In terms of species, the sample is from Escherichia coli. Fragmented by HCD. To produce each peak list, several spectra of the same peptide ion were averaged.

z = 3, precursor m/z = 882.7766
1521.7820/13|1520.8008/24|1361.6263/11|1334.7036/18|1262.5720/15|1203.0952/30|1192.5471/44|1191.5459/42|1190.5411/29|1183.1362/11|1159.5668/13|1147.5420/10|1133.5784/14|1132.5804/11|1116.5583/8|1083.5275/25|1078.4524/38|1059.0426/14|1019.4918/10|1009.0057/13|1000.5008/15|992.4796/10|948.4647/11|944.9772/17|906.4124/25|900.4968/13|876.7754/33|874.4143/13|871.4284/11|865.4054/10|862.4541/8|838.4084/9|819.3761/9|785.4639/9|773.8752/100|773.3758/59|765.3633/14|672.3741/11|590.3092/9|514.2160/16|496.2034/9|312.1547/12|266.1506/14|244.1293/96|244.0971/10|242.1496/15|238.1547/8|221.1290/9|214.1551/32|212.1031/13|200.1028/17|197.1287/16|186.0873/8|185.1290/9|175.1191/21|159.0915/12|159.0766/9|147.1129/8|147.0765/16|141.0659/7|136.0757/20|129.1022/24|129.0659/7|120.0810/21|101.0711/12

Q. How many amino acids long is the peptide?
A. It has 24 residues.

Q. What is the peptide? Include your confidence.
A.
  QLSSDVQTLNAKVDQLSNDVNAMR [confident, 99%]

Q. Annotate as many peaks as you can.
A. y1 (175.12) | y5 (590.31) | y7 (819.38) | y8 (906.41) | y9 (1019.49) | y10 (1147.54) | y11 (1262.57) | y12 (1361.63) | y17 2+ (944.98) | y18 2+ (1009.01) | y21 2+ (1159.57) | y21 3+ (773.38) | y22 2+ (1203.10) | b2 (242.15) | y18-NH3 2+ (1000.50) | b3-NH3 (312.15) | b5-NH3 (514.22) | b16-NH3 2+ (862.45) | a1 (101.07) | a2 (214.16) | prec-H2O 3+ (876.78)